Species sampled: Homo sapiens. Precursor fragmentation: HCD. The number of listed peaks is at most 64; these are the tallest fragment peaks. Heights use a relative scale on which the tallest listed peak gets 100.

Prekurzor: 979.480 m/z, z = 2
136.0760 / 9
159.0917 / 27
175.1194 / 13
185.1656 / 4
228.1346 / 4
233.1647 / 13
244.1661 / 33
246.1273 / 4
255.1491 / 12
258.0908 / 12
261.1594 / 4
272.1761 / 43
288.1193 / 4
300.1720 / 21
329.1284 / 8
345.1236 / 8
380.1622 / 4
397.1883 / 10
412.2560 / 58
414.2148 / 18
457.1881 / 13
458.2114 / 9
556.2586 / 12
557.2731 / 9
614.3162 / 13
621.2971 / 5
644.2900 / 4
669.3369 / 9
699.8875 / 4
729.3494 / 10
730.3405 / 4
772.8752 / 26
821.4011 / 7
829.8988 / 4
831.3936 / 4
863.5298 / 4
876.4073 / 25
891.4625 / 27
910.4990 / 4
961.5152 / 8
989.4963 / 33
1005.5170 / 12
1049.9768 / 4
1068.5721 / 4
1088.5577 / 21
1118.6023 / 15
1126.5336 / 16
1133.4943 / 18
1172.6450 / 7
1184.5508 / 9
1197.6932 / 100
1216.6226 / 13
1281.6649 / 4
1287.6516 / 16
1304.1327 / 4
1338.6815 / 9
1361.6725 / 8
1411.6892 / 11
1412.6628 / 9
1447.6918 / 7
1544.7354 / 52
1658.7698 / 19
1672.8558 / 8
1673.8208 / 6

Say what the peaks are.
y(4)	412.2560
y(14)	1544.7354
a(2)	272.1761
y(9)	989.4963
y(2)	244.1661
imm. W	159.0917
y(14)++	772.8752
y(8)	876.4073
b(2)	300.1720
y(10)	1088.5577
y(15)	1658.7698
b(3)	414.2148
y(12)	1287.6516
int(IF-CO)	233.1647
y(11)	1216.6226
int(PC(+57.02)AQ)	457.1881
y(6)	614.3162
int(PC(+57.02)AQV)	556.2586
int(PC(+57.02))	258.0908
b(3)-NH3	397.1883
y(7)	729.3494
int(PC(+57.02)AQVI)	669.3369
int(PC(+57.02)A)	329.1284
y(13)	1447.6918
y(15)++	829.8988
int(IF)	261.1594
int(IN)	228.1346

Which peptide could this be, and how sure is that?
WINPC(+57.02)AQVIFDSDPAPK
Confidence: 99%

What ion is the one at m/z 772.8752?
The m/z 772.8752 peak is y(14)++, meaning the last 14 residues (PCAQVIFDSDPAPK), charge 2+.

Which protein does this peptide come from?
RNA polymerase II-associated factor 1 homolog (PAF1, Q8N7H5), residues 214 to 230.

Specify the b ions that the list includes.
b2 and b3.

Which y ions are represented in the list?
y2, y4, y6, y7, y8, y9, y10, y11, y12, y13, y14 and y15.